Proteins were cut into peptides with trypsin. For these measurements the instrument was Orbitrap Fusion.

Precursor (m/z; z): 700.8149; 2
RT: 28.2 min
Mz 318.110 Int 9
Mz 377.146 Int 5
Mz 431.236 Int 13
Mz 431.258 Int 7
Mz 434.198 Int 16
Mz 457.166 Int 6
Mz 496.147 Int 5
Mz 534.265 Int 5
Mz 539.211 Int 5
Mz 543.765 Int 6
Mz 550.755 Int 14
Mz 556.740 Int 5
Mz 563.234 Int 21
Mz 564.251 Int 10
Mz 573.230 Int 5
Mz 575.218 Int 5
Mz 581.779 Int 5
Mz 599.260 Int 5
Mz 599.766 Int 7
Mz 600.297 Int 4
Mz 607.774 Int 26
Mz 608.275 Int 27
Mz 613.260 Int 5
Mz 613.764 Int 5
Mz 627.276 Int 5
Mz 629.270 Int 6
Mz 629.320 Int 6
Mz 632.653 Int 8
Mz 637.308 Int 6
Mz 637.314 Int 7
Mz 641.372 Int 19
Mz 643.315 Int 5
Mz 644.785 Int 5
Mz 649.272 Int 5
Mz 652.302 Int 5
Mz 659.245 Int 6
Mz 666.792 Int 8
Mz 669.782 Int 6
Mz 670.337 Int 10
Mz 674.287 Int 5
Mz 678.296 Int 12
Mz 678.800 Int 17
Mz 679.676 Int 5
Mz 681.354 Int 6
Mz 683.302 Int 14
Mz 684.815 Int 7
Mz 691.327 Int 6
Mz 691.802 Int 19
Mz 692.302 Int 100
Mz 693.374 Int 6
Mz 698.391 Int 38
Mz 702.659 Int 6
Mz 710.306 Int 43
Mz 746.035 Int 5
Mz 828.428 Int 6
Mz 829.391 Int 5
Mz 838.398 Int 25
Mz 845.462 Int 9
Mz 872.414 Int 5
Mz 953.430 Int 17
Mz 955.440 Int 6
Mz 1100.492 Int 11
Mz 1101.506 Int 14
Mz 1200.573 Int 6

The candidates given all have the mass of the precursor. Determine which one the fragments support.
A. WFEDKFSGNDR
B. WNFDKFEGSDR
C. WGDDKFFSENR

WNFDKFEGSDR, choice B.

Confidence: very high
What each peak is: {"prec-NH3^2": 692.302, "y6": 710.306, "y10^2+i": 608.275, "y10^2": 607.774, "b6": 838.398, "b4": 563.234, "prec-H2O^2": 691.802, "y8": 953.430, "y4": 434.198, "y9^2": 550.755, "y9": 1100.492, "y10-NH3^2+i": 599.766, "b5": 691.327, "b5-NH3": 674.287, "b10^2": 613.764, "int. NFD": 377.146, "y10-NH3^2": 599.260}